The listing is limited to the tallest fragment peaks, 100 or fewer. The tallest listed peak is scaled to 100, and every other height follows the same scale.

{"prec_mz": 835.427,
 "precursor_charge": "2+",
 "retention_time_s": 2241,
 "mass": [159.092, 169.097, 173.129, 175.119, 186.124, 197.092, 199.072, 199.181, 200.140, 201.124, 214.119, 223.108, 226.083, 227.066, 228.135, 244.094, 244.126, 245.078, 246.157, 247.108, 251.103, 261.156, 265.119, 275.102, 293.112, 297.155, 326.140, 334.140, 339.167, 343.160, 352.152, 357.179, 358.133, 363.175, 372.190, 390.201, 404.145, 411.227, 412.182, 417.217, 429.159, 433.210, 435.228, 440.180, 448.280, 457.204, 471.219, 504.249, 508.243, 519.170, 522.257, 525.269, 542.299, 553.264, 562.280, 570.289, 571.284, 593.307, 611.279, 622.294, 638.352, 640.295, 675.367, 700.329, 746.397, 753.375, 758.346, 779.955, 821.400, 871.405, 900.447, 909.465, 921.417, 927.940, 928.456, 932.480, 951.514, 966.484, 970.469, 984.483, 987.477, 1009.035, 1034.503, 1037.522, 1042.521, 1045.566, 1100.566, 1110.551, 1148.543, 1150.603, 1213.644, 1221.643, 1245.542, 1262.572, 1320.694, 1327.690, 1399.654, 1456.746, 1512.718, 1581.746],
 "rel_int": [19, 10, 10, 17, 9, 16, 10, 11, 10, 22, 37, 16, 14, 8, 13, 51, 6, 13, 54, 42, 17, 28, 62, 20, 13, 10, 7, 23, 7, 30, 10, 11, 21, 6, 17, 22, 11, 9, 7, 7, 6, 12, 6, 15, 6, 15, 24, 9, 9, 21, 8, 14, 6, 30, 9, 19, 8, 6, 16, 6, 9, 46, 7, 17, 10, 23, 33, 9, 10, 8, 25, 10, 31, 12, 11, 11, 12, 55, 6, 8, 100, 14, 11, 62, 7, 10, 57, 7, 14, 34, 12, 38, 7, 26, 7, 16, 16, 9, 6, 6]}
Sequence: VNENLISFLSYENK
Posterior probability: 99%
Close rivals: none
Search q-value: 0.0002; Neutral mass: 1668.839 Da; Order taken from the database: V1-N2, N13-K14
Explained peaks:
m/z 186.124: a(2)
m/z 197.092: b(2)-17
m/z 214.119: b(2)
m/z 244.126: y(2)-17
m/z 261.156: y(2)
m/z 326.140: b(3)-17
m/z 339.167: int ENL-18
m/z 343.160: b(3)
m/z 357.179: int ENL
m/z 372.190: y(3)-18
m/z 390.201: y(3)
m/z 435.228: int SFLS
m/z 440.180: b(4)-17
m/z 457.204: b(4)
m/z 471.219: int NENL
m/z 553.264: y(4)
m/z 570.289: b(5)
m/z 640.295: y(5)
m/z 753.375: y(6)
m/z 900.447: y(7)
m/z 987.477: y(8)
m/z 1100.566: y(9)
m/z 1213.644: y(10)
m/z 1327.690: y(11)
m/z 1456.746: y(12)
Likely also present: EYEDIINDLHNNLYFSYDAR (3+, m/z 835.39): y(1) 175.119, y(2) 246.157, b(2) 293.112, y(5) 611.279, y(6) 758.346, y(7) 921.417, y(9) 1148.543, y(12) 1512.718

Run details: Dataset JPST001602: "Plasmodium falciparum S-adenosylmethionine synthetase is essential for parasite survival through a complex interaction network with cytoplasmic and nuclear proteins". The protease here was trypsin. The spectra were recorded with HCD fragmentation.